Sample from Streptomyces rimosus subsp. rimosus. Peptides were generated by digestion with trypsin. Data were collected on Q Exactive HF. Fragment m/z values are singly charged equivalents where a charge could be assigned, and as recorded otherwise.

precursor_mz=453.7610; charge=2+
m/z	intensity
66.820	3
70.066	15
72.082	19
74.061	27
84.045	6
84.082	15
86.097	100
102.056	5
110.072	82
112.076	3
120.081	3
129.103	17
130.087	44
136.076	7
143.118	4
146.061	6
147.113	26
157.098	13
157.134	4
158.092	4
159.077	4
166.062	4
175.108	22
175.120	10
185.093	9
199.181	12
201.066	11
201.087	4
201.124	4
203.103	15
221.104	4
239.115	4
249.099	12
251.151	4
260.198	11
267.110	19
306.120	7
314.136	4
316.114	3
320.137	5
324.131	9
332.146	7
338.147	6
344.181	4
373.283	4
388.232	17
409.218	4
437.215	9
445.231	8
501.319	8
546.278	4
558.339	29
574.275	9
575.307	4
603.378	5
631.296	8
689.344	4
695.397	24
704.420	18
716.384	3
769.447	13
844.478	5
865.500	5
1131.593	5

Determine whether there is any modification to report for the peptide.
No, there is none to report.

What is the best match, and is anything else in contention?
TTTTELLK - 0.99

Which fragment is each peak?
74.061 a1
84.045 imm(E-H2O)
84.082 imm(K-NH3)
86.097 imm(L/I)
102.056 imm(E)
129.103 y1-H2O
130.087 y1-NH3
147.113 y1
175.108 a2
185.093 b2-H2O
203.103 b2
260.198 y2
314.136 int. TTE-H2O
332.146 int. TTE
344.181 int. TEL
373.283 y3
445.231 int. TTEL
603.378 y5
704.420 y6

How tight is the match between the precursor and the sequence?
+0.5 ppm, based on a calculated m/z of 453.7608.

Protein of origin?
Fatty acid oxidation complex subunit alpha (fadJ2, A0ABY3YXY3), residues 2 to 9.

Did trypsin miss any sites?
The peptide contains none.